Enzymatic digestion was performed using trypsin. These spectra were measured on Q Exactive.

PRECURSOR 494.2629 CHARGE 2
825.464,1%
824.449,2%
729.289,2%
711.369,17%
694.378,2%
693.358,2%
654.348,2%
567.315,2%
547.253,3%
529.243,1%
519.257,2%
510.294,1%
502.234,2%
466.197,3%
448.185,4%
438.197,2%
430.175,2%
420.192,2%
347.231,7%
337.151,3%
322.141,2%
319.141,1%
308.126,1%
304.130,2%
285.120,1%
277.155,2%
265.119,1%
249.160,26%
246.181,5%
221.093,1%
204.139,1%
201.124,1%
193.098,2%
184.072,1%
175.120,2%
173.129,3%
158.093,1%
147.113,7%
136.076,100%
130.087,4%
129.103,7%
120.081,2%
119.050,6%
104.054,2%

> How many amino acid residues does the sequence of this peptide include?
The peptide has 9 residues.

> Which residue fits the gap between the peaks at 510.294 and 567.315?
The distance between the peaks is 57.021, which fits the residue mass of glycine (G), 57.021.

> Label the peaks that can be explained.
147.113 is y1, 246.181 is y2, 347.231 is y3, 510.294 is y4, 567.315 is y5, 654.348 is y6, 711.369 is y7, 824.449 is y8, 277.155 is b2, 129.103 is y1-18, 130.087 is y1-17, 693.358 is y7-18, 249.160 is a2, 173.129 is TV-28 internal, 193.098 is GY-28 internal, 201.124 is TV internal, 221.093 is GY internal, 265.119 is YT internal, 304.130 is GYT-18 internal, 308.126 is SGY internal, 322.141 is GYT internal, 136.076 is Imm-Y

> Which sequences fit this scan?
1. YLGSGYTVK | 99%

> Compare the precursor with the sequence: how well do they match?
+4.0 ppm, based on a calculated m/z of 494.2609.

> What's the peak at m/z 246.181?
You are looking at y2 at m/z 246.181, which corresponds to the last 2 residues (VK), charge 1+.